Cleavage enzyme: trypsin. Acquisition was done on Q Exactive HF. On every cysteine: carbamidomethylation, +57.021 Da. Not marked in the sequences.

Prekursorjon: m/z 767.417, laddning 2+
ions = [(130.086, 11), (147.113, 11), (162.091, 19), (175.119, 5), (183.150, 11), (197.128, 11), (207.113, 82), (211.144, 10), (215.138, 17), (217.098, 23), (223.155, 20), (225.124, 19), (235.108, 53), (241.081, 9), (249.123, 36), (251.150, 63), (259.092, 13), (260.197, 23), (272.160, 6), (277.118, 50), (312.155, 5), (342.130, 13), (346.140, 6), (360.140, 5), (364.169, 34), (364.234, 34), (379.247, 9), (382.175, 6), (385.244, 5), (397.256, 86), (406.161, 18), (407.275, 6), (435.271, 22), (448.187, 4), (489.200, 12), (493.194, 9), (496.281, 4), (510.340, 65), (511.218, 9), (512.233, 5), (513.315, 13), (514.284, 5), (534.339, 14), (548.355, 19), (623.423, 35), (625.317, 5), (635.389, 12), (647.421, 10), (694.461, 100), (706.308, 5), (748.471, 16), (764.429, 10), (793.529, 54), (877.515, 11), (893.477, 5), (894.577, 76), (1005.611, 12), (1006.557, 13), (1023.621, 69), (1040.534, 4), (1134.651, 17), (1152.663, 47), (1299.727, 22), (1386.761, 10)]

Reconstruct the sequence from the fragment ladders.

The precursor at m/z 767.417 with charge 2+ has a neutral mass of 1532.819 Da.

Series: y; read from: C-terminus; start: water plus a proton (19.018):
y1 147.113: +128.095 = K
y2 260.197: +113.084 = L/I
y3 397.256: +137.059 = H
y4 510.340: +113.084 = L/I
y5 623.423: +113.083 = L/I
y6 694.461: +71.038 = A
y7 793.529: +99.068 = V
y8 894.577: +101.048 = T
y9 1023.621: +129.044 = E
y10 1152.663: +129.042 = E
y11 1299.727: +147.064 = F
y12 1386.761: +87.034 = S
Subtracting the last y ion from MH+: 147.07 = F

b ions in order from the N-terminus, measured from a proton (1.007):
b2 235.108: +234.101 = a gap that may be A + Y, or F + S, or H + P (this step gives no order)
b3 382.175: +147.067 = F
b4 511.218: +129.043 = E

With a calculated mass of 1532.824 Da, FSFEETVAILHLK is the matched peptide. Note that the steps do not separate L from I.

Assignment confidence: 0.99
Annotated peaks:
ion	m/z
y6+	694.461
y3+	397.256
a2+	207.113
y8+	894.577
y9+	1023.621
y4+	510.340
internal LH	251.150
y7+	793.529
b2+	235.108
internal FE	277.118
y10+	1152.663
internal FE-CO	249.123
y5+	623.423
b3-H2O+	364.169
internal ILH	364.234
y2+	260.197
b2-H2O+	217.098
y11+	1299.727
internal AILH	435.271
internal LH-CO	223.155
internal FEE	406.161
y10-H2O+	1134.651
internal EE	259.092
internal EET-H2O	342.130
y9-H2O+	1005.611
y1-NH3+	130.086
y1+	147.113
y12+	1386.761
internal SFEE	493.194
b4+	511.218
internal EE-H2O	241.081
y3-H2O+	379.247
internal TVA	272.160
b3+	382.175
internal EET	360.140
internal TVAI	385.244